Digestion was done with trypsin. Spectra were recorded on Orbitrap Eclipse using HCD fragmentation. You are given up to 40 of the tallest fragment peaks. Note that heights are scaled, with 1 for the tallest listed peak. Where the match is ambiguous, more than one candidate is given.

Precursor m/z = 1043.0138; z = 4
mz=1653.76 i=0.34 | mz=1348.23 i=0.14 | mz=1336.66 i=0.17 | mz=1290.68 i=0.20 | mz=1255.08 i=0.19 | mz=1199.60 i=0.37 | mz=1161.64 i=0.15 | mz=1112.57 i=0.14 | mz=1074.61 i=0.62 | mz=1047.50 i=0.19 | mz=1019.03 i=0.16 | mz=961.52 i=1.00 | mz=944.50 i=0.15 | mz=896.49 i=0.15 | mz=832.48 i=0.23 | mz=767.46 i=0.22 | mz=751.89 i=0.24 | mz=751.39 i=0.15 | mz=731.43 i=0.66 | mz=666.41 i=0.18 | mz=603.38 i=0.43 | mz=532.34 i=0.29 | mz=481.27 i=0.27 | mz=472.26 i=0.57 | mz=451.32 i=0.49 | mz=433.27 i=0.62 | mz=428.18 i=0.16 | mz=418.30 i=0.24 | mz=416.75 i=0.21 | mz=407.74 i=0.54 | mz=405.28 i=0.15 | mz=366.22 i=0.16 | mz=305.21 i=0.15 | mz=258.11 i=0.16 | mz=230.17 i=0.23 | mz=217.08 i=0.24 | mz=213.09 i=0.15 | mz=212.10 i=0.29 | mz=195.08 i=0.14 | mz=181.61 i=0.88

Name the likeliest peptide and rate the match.
(+304.21)-LNAQTEISEQTAAGELDGGNDVSDLHSSEETNTK(+304.21) (99%)

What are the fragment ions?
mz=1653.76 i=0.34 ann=? | mz=1348.23 i=0.14 ann=? | mz=1336.66 i=0.17 ann=y9 | mz=1290.68 i=0.20 ann=b9 | mz=1255.08 i=0.19 ann=? | mz=1199.60 i=0.37 ann=y8 | mz=1161.64 i=0.15 ann=b8 | mz=1112.57 i=0.14 ann=y7 | mz=1074.61 i=0.62 ann=b7 | mz=1047.50 i=0.19 ann=y17 2+ | mz=1019.03 i=0.16 ann=? | mz=961.52 i=1.00 ann=b6 | mz=944.50 i=0.15 ann=b6-NH3 | mz=896.49 i=0.15 ann=y5 | mz=832.48 i=0.23 ann=b5 | mz=767.46 i=0.22 ann=y4 | mz=751.89 i=0.24 ann=? | mz=751.39 i=0.15 ann=? | mz=731.43 i=0.66 ann=b4 | mz=666.41 i=0.18 ann=y3 | mz=603.38 i=0.43 ann=b3 | mz=532.34 i=0.29 ann=b2 | mz=481.27 i=0.27 ann=? | mz=472.26 i=0.57 ann=? | mz=451.32 i=0.49 ann=y1 | mz=433.27 i=0.62 ann=? | mz=428.18 i=0.16 ann=? | mz=418.30 i=0.24 ann=b1 | mz=416.75 i=0.21 ann=? | mz=407.74 i=0.54 ann=? | mz=405.28 i=0.15 ann=? | mz=366.22 i=0.16 ann=? | mz=305.21 i=0.15 ann=cleaved tag | mz=258.11 i=0.16 ann=internal-EQ | mz=230.17 i=0.23 ann=? | mz=217.08 i=0.24 ann=internal-SE | mz=213.09 i=0.15 ann=? | mz=212.10 i=0.29 ann=? | mz=195.08 i=0.14 ann=? | mz=181.61 i=0.88 ann=?